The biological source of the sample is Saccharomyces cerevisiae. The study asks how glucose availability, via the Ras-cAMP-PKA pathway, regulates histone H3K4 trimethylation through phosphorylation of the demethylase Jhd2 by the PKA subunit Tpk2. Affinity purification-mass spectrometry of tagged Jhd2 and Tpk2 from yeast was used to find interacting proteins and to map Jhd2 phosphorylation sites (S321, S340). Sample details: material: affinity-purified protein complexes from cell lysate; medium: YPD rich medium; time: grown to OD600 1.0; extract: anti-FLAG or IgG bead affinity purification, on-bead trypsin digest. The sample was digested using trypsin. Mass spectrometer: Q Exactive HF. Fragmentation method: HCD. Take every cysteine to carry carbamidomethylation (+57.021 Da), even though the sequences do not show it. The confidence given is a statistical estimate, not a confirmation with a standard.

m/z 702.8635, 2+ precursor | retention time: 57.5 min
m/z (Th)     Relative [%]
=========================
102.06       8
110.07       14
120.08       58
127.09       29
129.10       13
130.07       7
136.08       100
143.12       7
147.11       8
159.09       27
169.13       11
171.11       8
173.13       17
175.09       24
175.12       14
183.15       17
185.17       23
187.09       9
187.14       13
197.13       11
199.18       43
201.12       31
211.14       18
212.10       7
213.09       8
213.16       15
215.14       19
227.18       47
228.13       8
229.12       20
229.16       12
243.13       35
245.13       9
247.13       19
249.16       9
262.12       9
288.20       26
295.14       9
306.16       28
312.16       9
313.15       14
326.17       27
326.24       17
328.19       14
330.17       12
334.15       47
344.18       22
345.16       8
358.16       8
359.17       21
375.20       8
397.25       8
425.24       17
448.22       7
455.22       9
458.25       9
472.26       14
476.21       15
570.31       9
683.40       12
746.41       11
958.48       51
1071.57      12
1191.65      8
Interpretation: FWLPDLETDIR
How sure: firm
Calculated mass: 1403.7085 Da
Precursor error: +2.8 ppm
Observed mass: 1403.712 Da
Specificity: one end was not made by the enzyme
Interpreted peaks:
102.06 → E immonium
120.08 → F immonium
159.09 → W immonium
175.12 → y1
288.20 → y2
306.16 → a2
312.16 → TDI-H2O internal
326.17 → LPD internal
330.17 → TDI internal
334.15 → b2
344.18 → LET internal
358.16 → DLE internal
746.41 → y6
958.48 → y8
1071.57 → y9